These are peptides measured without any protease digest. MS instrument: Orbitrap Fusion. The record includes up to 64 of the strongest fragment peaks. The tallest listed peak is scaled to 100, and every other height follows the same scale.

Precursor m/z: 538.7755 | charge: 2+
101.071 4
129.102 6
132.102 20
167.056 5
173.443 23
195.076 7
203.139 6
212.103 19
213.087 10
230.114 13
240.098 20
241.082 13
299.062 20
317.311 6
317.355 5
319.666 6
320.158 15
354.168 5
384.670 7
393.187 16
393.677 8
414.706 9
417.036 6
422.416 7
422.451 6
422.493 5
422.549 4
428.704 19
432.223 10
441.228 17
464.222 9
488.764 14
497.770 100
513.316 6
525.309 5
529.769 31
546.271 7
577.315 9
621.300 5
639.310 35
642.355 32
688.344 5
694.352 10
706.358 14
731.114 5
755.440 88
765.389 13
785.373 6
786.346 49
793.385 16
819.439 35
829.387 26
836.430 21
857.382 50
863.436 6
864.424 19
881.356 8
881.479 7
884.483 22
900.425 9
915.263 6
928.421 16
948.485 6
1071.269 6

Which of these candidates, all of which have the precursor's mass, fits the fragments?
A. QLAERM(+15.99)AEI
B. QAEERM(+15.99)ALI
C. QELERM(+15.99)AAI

Answer: C
Compare the matched b and y ions: 2 for A, 2 for B and 6 for C.

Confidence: confident
Assigned peaks: a1 (101.071), y1 (132.102), y2 (203.139), a2 (230.114), b2-18 (240.098), b2-17 (241.082), b5-18^2 (319.666), b5-17^2 (320.158), b3-17 (354.168), b6-18^2 (393.187), b6-17^2 (393.677), b7-18^2 (428.704), b8-18^2 (464.222), y5-64 (513.316), p-18^2 (529.769), internal LERM(+15.99) (546.271), y5 (577.315), b5-17 (639.310), y6-64 (642.355), y6-18 (688.344), y6 (706.358), y7-64 (755.440), b6-17 (786.346), y7 (819.439), b7-17 (857.382), y8-64 (884.483), b8-17 (928.421), y8 (948.485)